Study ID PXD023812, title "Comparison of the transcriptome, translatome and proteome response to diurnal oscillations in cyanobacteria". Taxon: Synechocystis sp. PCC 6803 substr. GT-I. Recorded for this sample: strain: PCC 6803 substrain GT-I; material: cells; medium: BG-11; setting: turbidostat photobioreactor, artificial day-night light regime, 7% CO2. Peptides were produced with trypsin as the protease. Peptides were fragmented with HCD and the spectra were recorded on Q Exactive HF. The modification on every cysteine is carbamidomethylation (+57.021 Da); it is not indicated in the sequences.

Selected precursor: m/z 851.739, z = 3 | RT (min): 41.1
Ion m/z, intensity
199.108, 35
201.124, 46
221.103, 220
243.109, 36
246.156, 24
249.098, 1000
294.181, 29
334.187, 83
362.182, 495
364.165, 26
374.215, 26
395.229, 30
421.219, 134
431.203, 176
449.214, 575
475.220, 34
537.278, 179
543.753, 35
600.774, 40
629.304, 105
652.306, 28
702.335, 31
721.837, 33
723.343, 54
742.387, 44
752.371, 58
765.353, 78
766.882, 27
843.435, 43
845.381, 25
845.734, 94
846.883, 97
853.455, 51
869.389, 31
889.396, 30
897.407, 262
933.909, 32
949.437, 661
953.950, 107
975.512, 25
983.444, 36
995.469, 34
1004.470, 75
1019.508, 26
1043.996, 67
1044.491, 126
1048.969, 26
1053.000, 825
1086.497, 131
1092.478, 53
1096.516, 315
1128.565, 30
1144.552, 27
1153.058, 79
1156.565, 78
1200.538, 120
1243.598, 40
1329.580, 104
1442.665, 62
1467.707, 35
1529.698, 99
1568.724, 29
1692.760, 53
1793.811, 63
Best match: (-17.03)-QHLSPTITYSLENHPEADYQAR
Match confidence: confident
Modified residues: cyclisation to pyroglutamate on the N-terminus
Formula: C112H165N31O38
Theoretical neutral mass: 2552.1932 Da
Protein: UDP-N-acetylmuramate--L-alanine ligase (murC, P74528)
Protein positions: 272-293
Measured neutral mass: 2552.195 Da
Peak assignments:
- 199.108: internal PT
- 201.124: internal LS
- 221.103: a(2)
- 246.156: y(2)
- 249.098: b(2)
- 334.187: a(3)
- 362.182: b(3)
- 374.215: y(3)
- 421.219: a(4)
- 431.203: b(4)-H2O
- 449.214: b(4)
- 475.220: y(8)++
- 537.278: y(4)
- 543.753: y(9)++
- 600.774: y(10)++
- 629.304: b(6)-H2O
- 652.306: y(5)
- 721.837: y(12)++
- 723.343: y(6)
- 742.387: b(7)-H2O
- 765.353: y(13)++
- 843.435: b(8)-H2O
- 845.734: p-H2O+++
- 846.883: y(14)++
- 897.407: y(15)++
- 949.437: y(8)
- 953.950: y(16)++
- 995.469: y(17)-H2O++
- 1004.470: y(17)++
- 1043.996: y(18)-H2O++
- 1044.491: y(18)-NH3++
- 1053.000: y(18)++
- 1086.497: y(9)
- 1096.516: y(19)++
- 1144.552: y(20)-NH3++
- 1153.058: y(20)++
- 1200.538: y(10)
- 1329.580: y(11)
- 1442.665: y(12)
- 1467.707: b(13)
- 1529.698: y(13)
- 1692.760: y(14)
- 1793.811: y(15)